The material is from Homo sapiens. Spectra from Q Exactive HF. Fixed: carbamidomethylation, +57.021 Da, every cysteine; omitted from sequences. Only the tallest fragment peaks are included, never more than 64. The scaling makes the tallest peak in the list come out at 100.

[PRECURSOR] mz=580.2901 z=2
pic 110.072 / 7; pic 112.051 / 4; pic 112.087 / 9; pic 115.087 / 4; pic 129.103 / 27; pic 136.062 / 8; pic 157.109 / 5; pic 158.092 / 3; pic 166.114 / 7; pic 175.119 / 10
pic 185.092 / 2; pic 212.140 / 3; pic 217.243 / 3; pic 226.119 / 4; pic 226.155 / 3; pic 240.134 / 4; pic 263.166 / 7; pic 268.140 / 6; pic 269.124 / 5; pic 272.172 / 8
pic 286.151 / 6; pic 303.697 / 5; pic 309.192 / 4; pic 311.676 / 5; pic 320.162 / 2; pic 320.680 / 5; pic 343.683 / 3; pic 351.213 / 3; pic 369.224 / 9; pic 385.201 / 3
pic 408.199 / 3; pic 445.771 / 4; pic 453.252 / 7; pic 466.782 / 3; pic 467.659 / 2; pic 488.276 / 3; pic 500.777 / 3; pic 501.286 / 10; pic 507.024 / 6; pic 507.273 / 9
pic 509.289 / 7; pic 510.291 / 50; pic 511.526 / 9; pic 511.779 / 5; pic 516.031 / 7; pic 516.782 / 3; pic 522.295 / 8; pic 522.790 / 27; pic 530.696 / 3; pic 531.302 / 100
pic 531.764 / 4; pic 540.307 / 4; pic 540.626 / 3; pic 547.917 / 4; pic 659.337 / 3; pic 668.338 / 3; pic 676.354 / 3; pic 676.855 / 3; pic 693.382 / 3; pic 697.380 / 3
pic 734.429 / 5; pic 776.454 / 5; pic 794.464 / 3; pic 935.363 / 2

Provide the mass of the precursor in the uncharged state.
Take the m/z, subtract 1.00728, multiply what remains by 2, and you get 1158.566 Da.

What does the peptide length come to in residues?
Residue count: 9.

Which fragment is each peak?
175.12 y1 | 272.17 y2 | 369.22 y3 | 286.15 b2 | 157.11 y1-18 | 158.09 y1-17 | 351.21 y3-18 | 776.45 y7-98 | 466.78 y8-98(2+) | 507.27 y8-17(2+) | 268.14 b2-18 | 269.12 b2-17 | 693.38 b6-98 | 531.30 parent-98(2+) | 112.09 imm. R-17

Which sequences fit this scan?
- ERPART(ph)PPR (confident, 99%)

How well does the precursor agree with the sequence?
Error in ppm: -0.2 (calculated m/z 580.2902).

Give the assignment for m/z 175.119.
The peak at m/z 175.119 is y1: the last residue (R), charge 1+.

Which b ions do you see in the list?
b2.